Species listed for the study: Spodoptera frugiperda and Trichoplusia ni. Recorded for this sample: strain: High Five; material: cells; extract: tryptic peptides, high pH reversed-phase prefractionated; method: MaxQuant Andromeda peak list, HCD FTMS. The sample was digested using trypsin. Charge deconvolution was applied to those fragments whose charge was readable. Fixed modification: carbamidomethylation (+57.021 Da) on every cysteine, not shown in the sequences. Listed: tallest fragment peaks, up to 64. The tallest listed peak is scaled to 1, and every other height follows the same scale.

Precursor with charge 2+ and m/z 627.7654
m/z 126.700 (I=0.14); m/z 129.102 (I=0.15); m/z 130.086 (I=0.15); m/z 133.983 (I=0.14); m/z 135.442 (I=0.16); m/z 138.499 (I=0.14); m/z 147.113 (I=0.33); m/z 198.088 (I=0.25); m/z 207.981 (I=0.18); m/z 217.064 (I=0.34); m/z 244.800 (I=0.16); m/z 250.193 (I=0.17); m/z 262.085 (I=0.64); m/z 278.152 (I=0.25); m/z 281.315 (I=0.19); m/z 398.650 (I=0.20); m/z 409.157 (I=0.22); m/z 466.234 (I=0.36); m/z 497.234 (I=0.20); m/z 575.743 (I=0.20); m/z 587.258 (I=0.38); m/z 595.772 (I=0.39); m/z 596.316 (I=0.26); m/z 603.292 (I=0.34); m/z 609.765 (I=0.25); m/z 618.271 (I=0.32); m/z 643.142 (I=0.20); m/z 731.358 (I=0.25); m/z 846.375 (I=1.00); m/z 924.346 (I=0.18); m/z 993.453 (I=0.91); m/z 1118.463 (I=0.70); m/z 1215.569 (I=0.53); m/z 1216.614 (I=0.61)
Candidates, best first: {"M(+15.99)NFDQHSTMK": "very strong"}
Modifications: oxidation on M1
Elemental formula: C51H79N15O18S2
Monoisotopic mass: 1253.5169 Da
Mass error: -0.5 ppm
Share of listed intensity explained: 46%
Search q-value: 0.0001
Protein's organism: Trichoplusia ni
Residues whose order the peaks leave open: M1-N2, S7-T8
What each peak is: y1 147.113, y2 278.152, y4 466.234, y5 603.292, y6 731.358, y7 846.375, y8 993.453, y8²⁺ 497.234, b2 262.085, b3 409.157, y1-H2O 129.102, y1-NH3 130.086, b2-CH4SO 198.088